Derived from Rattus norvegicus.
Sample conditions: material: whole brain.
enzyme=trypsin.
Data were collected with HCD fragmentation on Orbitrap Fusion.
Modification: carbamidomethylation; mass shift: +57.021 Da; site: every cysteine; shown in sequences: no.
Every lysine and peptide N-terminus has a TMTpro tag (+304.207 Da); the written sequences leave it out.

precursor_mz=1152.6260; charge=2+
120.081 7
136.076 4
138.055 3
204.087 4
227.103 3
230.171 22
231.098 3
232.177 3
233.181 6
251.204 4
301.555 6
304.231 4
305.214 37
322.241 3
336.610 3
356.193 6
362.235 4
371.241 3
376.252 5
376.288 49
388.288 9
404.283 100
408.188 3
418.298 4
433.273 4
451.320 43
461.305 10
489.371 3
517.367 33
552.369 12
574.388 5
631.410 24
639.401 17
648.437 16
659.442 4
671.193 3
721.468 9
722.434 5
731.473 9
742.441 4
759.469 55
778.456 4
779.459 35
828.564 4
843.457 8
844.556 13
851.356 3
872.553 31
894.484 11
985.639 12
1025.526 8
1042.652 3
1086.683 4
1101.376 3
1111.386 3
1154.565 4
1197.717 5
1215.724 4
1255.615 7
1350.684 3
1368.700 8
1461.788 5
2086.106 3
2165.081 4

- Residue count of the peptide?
  It contains 15 residues.

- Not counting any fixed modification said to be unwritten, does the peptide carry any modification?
  Yes, it bears oxidation on M12.

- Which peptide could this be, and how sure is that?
  VINQILTEMDGM[+15.9949]STK - confident, 99%

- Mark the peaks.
  y1 451.320; y2 552.369; y3 639.401; y5 843.457; b1 404.283; b2 517.367; b3 631.410; b4 759.469; b5 872.553; b6 985.639; b7 1086.683; b8 1215.724; b10 1461.788; y4-64 722.434; y5-64 779.459; y6-64 894.484; y7-64 1025.526; y8-64 1154.565; y9-64 1255.615; y10-64 1368.700; b4-17 742.441; b8-18 1197.717; a1 376.288; a2 489.371; a4 731.473; a5 844.556; internal TE 231.098; internal INQ 356.193; intact tag 305.214